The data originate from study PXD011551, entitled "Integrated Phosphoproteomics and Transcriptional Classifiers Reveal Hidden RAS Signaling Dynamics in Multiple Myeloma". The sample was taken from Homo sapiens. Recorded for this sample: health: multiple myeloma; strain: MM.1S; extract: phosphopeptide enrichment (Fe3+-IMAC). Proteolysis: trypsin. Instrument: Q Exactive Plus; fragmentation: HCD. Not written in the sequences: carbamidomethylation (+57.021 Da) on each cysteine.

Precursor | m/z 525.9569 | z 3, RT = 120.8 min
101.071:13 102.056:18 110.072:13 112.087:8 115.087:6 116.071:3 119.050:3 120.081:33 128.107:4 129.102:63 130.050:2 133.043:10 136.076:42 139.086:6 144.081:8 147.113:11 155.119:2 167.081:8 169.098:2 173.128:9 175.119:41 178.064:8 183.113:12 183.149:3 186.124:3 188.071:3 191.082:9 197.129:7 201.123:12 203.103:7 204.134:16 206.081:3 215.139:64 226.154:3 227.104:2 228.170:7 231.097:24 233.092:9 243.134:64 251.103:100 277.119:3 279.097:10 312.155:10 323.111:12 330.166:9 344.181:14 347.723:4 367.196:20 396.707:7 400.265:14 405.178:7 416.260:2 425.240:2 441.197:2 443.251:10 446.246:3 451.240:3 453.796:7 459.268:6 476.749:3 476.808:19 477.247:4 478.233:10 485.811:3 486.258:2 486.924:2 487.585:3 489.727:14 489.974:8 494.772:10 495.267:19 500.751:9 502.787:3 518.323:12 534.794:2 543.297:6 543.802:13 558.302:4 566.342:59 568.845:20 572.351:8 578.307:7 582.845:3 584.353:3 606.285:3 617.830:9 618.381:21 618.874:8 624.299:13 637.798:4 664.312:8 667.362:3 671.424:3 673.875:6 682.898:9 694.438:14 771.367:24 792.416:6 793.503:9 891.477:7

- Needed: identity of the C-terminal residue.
  Arginine [R].

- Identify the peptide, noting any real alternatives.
  LEVTEIVKPS[Phospho]PKR
How sure: 99%

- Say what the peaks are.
  imm. E at 102.056, imm. R-NH3 at 112.087, y1 at 175.119, a2 at 215.139, b2 at 243.134, EVT-H2O internal at 312.155, EVT internal at 330.166, TEI internal at 344.181, y6-H3PO4^2+ at 347.723, y6^2+ at 396.707, y3 at 400.265, b4-H2O at 425.240, b4 at 443.251, y7^2+ at 446.246, y8-H3PO4^2+ at 453.796, y8^2+ at 502.787, y9-H3PO4^2+ at 518.323, y9-H2O^2+ at 558.302, y5-H3PO4 at 566.342, y10-H3PO4^2+ at 568.845, y10^2+ at 617.830, y11-H3PO4^2+ at 618.381, y5 at 664.312, y11^2+ at 667.362, y12-H3PO4^2+ at 682.898, y6-H3PO4 at 694.438, y6 at 792.416, y7-H3PO4 at 793.503, y7 at 891.477

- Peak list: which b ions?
  b2 and b4.